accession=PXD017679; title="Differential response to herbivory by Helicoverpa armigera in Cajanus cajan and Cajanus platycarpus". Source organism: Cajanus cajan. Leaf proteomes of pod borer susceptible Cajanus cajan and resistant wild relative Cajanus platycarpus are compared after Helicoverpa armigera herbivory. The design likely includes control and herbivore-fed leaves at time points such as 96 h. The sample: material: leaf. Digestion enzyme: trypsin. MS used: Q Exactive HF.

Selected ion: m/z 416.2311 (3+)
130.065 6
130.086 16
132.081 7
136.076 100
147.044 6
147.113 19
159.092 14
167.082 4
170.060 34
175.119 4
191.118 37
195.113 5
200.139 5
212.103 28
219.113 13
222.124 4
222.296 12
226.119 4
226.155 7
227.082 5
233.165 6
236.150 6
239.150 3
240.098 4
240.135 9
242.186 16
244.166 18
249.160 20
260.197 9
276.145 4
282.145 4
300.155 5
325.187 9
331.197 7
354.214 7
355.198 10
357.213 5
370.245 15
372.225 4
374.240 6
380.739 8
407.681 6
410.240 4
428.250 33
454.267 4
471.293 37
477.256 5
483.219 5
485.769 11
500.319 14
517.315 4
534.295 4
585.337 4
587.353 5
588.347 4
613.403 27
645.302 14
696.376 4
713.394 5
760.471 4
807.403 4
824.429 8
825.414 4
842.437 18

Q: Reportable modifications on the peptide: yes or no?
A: No, none to report.

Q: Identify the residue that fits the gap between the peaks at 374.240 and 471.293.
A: Observed difference: 97.053. Matching residue: proline (P). Residue mass: 97.053.

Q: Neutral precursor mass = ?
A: The calculation (m/z − 1.00728) × 3 returns 1245.671 Da.

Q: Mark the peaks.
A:
147.113 → y1
260.197 → y2
374.240 → y3
471.293 → y4
236.150 → y4++
585.337 → y5
713.394 → y6
842.437 → y7
485.769 → y8++
534.295 → b4
130.086 → y1-NH3
242.186 → y2-H2O
357.213 → y3-NH3
454.267 → y4-NH3
824.429 → y7-H2O
825.414 → y7-NH3
477.256 → y8-NH3++
249.160 → a2
325.187 → internal PNI
136.076 → immonium Y

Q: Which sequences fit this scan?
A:
* YLKEQNPNIK	0.99
Probably co-isolated: AFLKQPK, charge 2, m/z 416.26; its peaks: b2 219.113, y2 244.166, y3 372.225, y4 500.319, b5 588.347, y5 613.403, y6 760.471